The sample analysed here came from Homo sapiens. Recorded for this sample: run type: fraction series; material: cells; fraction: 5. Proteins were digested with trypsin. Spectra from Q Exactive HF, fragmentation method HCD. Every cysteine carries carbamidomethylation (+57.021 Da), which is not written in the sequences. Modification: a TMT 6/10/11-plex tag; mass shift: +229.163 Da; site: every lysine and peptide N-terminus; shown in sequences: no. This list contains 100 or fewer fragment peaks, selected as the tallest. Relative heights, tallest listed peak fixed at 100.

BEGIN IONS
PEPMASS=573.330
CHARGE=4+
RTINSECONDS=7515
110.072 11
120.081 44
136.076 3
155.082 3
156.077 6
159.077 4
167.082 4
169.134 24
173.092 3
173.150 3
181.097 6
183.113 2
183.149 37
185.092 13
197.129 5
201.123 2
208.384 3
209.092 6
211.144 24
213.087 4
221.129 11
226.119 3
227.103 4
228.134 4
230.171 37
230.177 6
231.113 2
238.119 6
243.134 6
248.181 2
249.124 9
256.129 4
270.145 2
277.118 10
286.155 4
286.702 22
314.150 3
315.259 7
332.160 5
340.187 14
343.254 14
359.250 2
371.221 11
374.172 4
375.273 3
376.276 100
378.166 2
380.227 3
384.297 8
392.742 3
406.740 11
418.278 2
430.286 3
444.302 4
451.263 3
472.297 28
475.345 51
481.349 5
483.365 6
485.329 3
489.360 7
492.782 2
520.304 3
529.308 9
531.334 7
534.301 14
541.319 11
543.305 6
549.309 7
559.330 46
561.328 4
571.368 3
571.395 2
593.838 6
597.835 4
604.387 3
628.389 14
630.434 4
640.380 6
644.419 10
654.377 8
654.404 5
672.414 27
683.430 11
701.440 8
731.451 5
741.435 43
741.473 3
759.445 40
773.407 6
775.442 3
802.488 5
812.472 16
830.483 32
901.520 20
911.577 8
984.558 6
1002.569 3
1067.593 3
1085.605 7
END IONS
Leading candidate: LESLSAATTFEPLEPVK
Match confidence: 99%
Monoisotopic mass: 2289.2874 Da
Explained intensity: 75%
Bonds covered: 13 of 16
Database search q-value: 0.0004
Protein's organism: Homo sapiens
Precursor neutral mass: 2289.291 Da
Order taken from the database: T9-E11, P12-L13
Interpreted peaks: 376.276 = y1+ | 475.345 = y2+ | 286.702 = y3++ | 701.440 = y4+ | 911.577 = y6+ | 343.254 = b1+ | 472.297 = b2+ | 559.330 = b3+ | 672.414 = b4+ | 759.445 = b5+ | 830.483 = b6+ | 901.520 = b7+ | 1002.569 = b8+ | 359.250 = y1-NH3+ | 683.430 = y4-H2O+ | 541.319 = b3-H2O+ | 654.404 = b4-H2O+ | 741.435 = b5-H2O+ | 812.472 = b6-H2O+ | 984.558 = b8-H2O+ | 1085.605 = b9-H2O+ | 315.259 = a1+ | 444.302 = a2+ | 531.334 = a3+ | 644.419 = a4+ | 731.451 = a5+ | 802.488 = a6+ | 155.082 = int AT-H2O | 159.077 = int SA | 169.134 = int PV-CO | 173.092 = int AT | 183.113 = int SL-H2O | 183.149 = int PL-CO | 197.129 = int PV | 201.123 = int SL | 209.092 = int EP-H2O | 211.144 = int PL | 221.129 = int TF-CO | 227.103 = int EP | 231.113 = int TF-H2O | 243.134 = int LE | 249.124 = int TF | 277.118 = int FE | 340.187 = int EPL | 374.172 = int FEP | 378.166 = int TFE | 120.081 = F immonium | 230.171 = cleaved tag